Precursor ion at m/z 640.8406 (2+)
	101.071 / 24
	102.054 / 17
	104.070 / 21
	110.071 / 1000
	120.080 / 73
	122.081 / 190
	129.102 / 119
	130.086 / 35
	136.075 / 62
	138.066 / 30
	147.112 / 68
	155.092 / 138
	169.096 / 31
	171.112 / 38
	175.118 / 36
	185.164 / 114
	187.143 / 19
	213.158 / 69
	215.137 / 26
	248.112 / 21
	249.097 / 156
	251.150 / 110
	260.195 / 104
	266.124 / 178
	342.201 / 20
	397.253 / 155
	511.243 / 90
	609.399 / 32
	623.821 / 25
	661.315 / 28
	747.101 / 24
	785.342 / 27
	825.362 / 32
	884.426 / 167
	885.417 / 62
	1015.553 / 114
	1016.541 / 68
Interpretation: HQGSFDIVHLK
Estimated confidence: confident
Calculated monoisotopic mass: 1279.6673 Da; Mass error: -0.5 ppm; Share of listed intensity explained: 75%; Bond coverage: 5 of 10; Observed mass: 1279.667 Da; Order not fixed by the main ion series: H1-Q2, G3-D6, I7-V8
Assignments:
	101.071 / 24 <Imm-Q>
	102.054 / 17 <none>
	104.070 / 21 <none>
	110.071 / 1000 <Imm-H>
	120.080 / 73 <Imm-F>
	122.081 / 190 <none>
	129.102 / 119 <y1-H2O>
	130.086 / 35 <y1-NH3>
	136.075 / 62 <none>
	138.066 / 30 <none>
	147.112 / 68 <y1>
	155.092 / 138 <none>
	169.096 / 31 <none>
	171.112 / 38 <none>
	175.118 / 36 <none>
	185.164 / 114 <int. IV-CO>
	187.143 / 19 <none>
	213.158 / 69 <int. IV>
	215.137 / 26 <none>
	248.112 / 21 <b2-H2O>
	249.097 / 156 <b2-NH3>
	251.150 / 110 <int. HL>
	260.195 / 104 <y2>
	266.124 / 178 <b2>
	342.201 / 20 <none>
	397.253 / 155 <y3>
	511.243 / 90 <b9²⁺>
	609.399 / 32 <y5>
	623.821 / 25 <none>
	661.315 / 28 <none>
	747.101 / 24 <none>
	785.342 / 27 <none>
	825.362 / 32 <none>
	884.426 / 167 <b8>
	885.417 / 62 <none>
	1015.553 / 114 <y9>
	1016.541 / 68 <none>

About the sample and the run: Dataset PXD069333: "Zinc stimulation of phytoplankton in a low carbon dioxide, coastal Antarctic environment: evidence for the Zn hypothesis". Sample conditions: organism: marine phytoplankton community (marine metagenome); material: seawater particulate biomass on GFF filter; setting: coastal Antarctic surface ocean, shipboard incubation. The protease used was trypsin. Instrument = Orbitrap Fusion.